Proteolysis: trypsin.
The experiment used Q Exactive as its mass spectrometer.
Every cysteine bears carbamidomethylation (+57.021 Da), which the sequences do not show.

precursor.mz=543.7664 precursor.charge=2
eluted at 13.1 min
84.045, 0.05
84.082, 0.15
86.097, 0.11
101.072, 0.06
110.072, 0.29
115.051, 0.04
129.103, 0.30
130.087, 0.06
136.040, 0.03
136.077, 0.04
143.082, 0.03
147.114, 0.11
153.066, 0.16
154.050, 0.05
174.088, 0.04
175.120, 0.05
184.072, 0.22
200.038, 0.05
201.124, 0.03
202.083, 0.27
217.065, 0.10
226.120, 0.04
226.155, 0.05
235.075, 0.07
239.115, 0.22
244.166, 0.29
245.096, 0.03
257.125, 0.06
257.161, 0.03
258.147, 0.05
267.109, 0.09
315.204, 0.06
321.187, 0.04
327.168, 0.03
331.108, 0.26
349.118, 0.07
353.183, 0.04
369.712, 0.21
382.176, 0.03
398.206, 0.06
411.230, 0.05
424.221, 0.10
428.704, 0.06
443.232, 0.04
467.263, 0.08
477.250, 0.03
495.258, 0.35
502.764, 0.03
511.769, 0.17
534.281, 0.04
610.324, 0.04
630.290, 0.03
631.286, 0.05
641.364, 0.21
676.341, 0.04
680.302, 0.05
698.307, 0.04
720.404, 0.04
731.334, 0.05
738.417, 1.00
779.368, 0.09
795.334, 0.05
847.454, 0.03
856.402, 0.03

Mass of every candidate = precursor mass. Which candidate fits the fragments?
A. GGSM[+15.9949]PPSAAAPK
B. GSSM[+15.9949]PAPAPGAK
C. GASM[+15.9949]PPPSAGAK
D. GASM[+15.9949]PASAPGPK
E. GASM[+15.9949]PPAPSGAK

It is A, GGSM[+15.9949]PPSAAAPK. Per candidate, the matched b and y ions number 11 for A, 1 for B, 1 for C, 2 for D and 1 for E.

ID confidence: confident
What each peak is: 147.114 -> y1; 244.166 -> y2; 315.204 -> y3; 641.364 -> y7; 321.187 -> y7²⁺; 738.417 -> y8; 369.712 -> y8²⁺; 443.232 -> y9²⁺; 115.051 -> b2; 202.083 -> b3; 349.118 -> b4; 129.103 -> y1-H2O; 130.087 -> y1-NH3; 226.155 -> y2-H2O; 720.404 -> y8-H2O; 411.230 -> y9-CH4SO²⁺; 184.072 -> b3-H2O; 331.108 -> b4-H2O; 382.176 -> b5-CH4SO; 779.368 -> b10-CH4SO; 174.088 -> a3; 511.769 -> prec-CH4SO²⁺; 143.082 -> int AA; 217.065 -> int SM[+15.9949]-H2O; 235.075 -> int SM[+15.9949]; 245.096 -> int M[+15.9949]P; 327.168 -> int PSAA; 353.183 -> int PPSA; 398.206 -> int PSAAA; 424.221 -> int PPSAA; 495.258 -> int PPSAAA; 84.082 -> K-NH3 immonium